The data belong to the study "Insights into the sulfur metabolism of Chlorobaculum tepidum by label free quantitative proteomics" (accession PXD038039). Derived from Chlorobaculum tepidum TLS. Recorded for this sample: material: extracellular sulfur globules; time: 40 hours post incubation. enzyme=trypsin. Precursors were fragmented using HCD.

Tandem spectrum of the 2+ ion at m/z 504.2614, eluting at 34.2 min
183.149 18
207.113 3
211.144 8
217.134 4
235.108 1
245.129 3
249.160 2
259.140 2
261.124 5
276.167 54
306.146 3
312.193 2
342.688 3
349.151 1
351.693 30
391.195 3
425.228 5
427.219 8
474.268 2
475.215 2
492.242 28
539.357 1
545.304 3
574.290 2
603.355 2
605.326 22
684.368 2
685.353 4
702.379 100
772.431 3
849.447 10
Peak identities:
int. PI-CO	183.15
int. PI	211.14
int. FP-CO	217.13
int. FP	245.13
y2-NH3	259.14
y2	276.17
b3	306.15
int. PIT	312.19
y6-H2O++	342.69
y6++	351.69
y3	391.20
y7++	425.23
int. PITD	427.22
y4-NH3	475.22
y4	492.24
y5	605.33
y6-H2O	684.37
y6-NH3	685.35
y6	702.38
y7	849.45
Rank 1: SAFPITDTR
How sure: 99%
Modified residues: none | Chemical formula: C44H70N12O15 | Calculated monoisotopic mass: 1006.5084 Da | Error: -0.1 ppm | Species: Chlorobaculum tepidum | Precursor neutral mass: 1006.508 Da | Residues whose order the peaks leave open: S1-A2, T8-R9
Likely co-fragmented peptide: AYNLAIGER/2 at m/z 503.77, with b2 235.11, b3 349.15, y4 474.27, y5 545.30, y7 772.43